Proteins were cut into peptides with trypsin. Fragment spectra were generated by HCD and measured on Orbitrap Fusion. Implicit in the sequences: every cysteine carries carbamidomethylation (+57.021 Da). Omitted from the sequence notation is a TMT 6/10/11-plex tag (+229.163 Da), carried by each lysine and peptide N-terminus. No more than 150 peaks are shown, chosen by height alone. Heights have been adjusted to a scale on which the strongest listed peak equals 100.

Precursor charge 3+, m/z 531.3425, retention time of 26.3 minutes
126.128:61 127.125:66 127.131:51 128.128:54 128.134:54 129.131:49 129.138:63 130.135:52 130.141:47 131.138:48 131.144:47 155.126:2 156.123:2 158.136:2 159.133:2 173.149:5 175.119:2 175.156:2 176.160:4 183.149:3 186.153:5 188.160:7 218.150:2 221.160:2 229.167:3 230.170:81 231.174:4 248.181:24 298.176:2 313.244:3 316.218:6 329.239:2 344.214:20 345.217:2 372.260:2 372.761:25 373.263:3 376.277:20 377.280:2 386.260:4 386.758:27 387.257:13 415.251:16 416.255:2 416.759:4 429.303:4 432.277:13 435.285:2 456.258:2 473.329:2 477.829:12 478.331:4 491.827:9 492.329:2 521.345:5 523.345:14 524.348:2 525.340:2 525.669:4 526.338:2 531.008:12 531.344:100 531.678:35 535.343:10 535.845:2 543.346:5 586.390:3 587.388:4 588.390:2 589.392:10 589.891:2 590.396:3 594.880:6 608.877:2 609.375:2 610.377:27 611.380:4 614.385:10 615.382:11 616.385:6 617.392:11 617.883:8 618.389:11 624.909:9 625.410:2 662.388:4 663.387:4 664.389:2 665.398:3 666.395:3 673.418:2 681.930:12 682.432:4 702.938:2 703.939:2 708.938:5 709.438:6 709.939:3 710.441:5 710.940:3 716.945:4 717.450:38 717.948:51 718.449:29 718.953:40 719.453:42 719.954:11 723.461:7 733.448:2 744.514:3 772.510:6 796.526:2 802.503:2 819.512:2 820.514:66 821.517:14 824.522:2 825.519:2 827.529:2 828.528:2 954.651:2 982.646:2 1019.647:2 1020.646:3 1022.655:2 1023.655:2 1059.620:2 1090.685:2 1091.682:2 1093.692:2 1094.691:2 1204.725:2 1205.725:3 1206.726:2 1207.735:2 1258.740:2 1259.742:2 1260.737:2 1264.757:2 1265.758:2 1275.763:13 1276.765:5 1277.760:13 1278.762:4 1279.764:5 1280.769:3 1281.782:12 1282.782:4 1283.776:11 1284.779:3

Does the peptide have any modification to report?
No.

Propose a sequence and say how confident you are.
1. NAKPLSFK 99%

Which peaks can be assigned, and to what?
376.277 = y1, 523.345 = y2, 610.377 = y3, 723.461 = y4, 820.514 = y5, 589.392 = y6++, 624.909 = y7++, 344.214 = b1, 415.251 = b2, 772.510 = b3, 386.758 = b3++, 435.285 = b4++, 982.646 = b5, 491.827 = b5++, 535.343 = b6++, 608.877 = b7++, 802.503 = y5-H2O, 316.218 = a1, 744.514 = a3, 954.651 = a5, 525.340 = p-H2O+++, 525.669 = p-NH3+++, 531.344 = p+++, 298.176 = internal-PLS, 230.170 = tag ion, 126.128 = tag reporter, 127.125 = tag reporter, 127.131 = tag reporter, 128.128 = tag reporter, 128.134 = tag reporter, 129.131 = tag reporter, 129.138 = tag reporter, 130.135 = tag reporter, 130.141 = tag reporter, 131.138 = tag reporter, 131.144 = tag reporter, 231.174 = tag ion isotope, 345.217 = b1 isotope, 377.280 = y1 isotope, 387.257 = b3++ isotope, 416.255 = b2 isotope, 492.329 = b5++ isotope, 524.348 = y2 isotope, 531.678 = p+++ isotope, 535.845 = b6++ isotope, 589.891 = y6++ isotope, 590.396 = y6++ 2nd isotope, 609.375 = b7++ isotope, 611.380 = y3 isotope, 625.410 = y7++ isotope, 821.517 = y5 isotope

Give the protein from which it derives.
peptidylprolyl isomerase (Fkbp3, A0A8I6AGJ8), residues 158 to 165.

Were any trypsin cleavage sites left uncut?
Zero missed sites.

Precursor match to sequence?
The m/z should be 531.3428 in theory, so the error is -0.6 ppm.

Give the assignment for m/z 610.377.
m/z 610.377: y3, the last 3 residues (SFK), charge 1+.